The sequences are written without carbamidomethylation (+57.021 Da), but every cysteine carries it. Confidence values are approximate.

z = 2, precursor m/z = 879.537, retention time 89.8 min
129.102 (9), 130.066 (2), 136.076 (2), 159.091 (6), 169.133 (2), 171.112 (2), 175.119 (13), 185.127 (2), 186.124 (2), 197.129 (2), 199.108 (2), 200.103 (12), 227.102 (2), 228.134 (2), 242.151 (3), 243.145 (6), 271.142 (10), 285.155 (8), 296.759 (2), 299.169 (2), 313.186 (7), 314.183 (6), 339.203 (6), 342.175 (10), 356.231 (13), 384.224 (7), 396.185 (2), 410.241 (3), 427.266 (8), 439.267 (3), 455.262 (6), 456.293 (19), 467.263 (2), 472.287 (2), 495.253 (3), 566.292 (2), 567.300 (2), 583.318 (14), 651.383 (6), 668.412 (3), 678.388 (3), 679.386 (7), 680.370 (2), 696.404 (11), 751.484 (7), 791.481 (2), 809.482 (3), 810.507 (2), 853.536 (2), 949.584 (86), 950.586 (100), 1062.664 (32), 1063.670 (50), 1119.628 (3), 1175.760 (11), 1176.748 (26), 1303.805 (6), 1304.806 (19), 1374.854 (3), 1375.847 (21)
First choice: LGGGVAQILPTPVVPLAR
Reliability: 0.50
Lower-ranked matches: LGGGVAQILPTPVVPIAR - 0.50
The sequence fits with Ile and with Leu.
Observed mass: 1757.059 Da
Peak labels (top candidate): 169.133 (int(PV-CO)) | 171.112 (b2) | 175.119 (y1) | 185.127 (int(LA)) | 197.129 (int(PV)) | 199.108 (int(PT)) | 200.103 (int(AQ)) | 228.134 (b3) | 242.151 (int(QI)) | 271.142 (int(GGGV)) | 285.155 (b4) | 299.169 (int(VAQ)) | 313.186 (int(AQI)) | 356.231 (a5) | 384.224 (b5) | 427.266 (a6) | 439.267 (y4-NH3) | 455.262 (b6) | 456.293 (y4) | 566.292 (b7-NH3) | 583.318 (b7) | 668.412 (a8) | 678.388 (b8-H2O) | 679.386 (b8-NH3) | 696.404 (b8) | 751.484 (y7) | 791.481 (b9-H2O) | 809.482 (b9) | 949.584 (y9) | 950.586 (y9 isotope) | 1062.664 (y10) | 1175.760 (y11) | 1303.805 (y12) | 1374.854 (y13)

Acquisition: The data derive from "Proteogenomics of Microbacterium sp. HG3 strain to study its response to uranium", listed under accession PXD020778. Sample origin: Microbacterium sp. Experimental condition: strain: HG3. Proteolysis was carried out with trypsin. Acquired on Q Exactive HF.